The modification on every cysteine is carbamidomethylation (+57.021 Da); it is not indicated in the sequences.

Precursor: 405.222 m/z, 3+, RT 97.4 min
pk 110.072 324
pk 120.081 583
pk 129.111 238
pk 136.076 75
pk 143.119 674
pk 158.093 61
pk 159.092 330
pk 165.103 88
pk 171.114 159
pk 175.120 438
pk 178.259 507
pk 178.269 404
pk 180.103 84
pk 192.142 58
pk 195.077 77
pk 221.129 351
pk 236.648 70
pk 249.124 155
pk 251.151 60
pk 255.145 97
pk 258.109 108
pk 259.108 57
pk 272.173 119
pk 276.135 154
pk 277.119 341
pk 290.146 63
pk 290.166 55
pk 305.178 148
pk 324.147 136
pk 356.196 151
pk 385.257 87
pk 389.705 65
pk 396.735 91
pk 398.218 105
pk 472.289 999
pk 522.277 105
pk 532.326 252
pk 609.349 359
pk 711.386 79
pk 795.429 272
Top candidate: AVTFWHPSIR 99%
Mods: none | Molecular formula: C58H84N16O13 | Calculated monoisotopic mass: 1212.6404 Da | Explained intensity: 62% | Backbone bonds with an ion: 5 of 9 | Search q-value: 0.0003 | Protein's organism: Rhizobium etli | Order not shown by the fragments: A1-V2, T3-F4, P7-I9
Identified fragments:
472.289,y4
143.119,a2
120.081,Imm-F
175.120,y1
609.349,y5
221.129,internal TF-CO
159.092,Imm-W
110.072,Imm-H
795.429,y6
171.114,b2
249.124,internal TF
305.178,y5^2
324.147,internal WH
522.277,y8^2
398.218,y6^2
236.648,y4^2
389.705,y6-NH3^2
158.093,y1-NH3

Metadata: The sample was obtained from Rhizobium etli CFN 42. The sample: strain: CFN42; material: bacteroids from root nodules; setting: symbiosis with Phaseolus vulgaris; time: 18 days post-inoculation. Proteins were proteolysed with trypsin. How were the spectra acquired? On LTQ, using HCD.